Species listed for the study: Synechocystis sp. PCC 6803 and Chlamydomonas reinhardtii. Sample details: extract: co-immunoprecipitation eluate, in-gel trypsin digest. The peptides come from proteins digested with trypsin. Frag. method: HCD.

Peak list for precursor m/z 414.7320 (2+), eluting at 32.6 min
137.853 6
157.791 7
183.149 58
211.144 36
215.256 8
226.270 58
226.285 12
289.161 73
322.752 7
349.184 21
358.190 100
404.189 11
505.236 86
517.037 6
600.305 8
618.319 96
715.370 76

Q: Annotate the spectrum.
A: y(6)^2 at 358.190 | y(5) at 618.319 | y(4) at 505.236 | y(6) at 715.370 | y(2) at 289.161 | a(2) at 183.149 | b(2) at 211.144 | y(6)-H2O^2 at 349.184 | y(3) at 404.189 | y(5)-H2O at 600.305

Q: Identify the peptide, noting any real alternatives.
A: {"IPLTDNR": "firm"}

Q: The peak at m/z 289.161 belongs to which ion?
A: The ion observed at m/z 289.161 is y(2). It represents the last 2 residues (NR), charge 1+.

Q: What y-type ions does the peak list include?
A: y2, y3, y4, y5 and y6.

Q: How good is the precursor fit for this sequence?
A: Referenced to the computed m/z of 414.7323, the error is -0.8 ppm.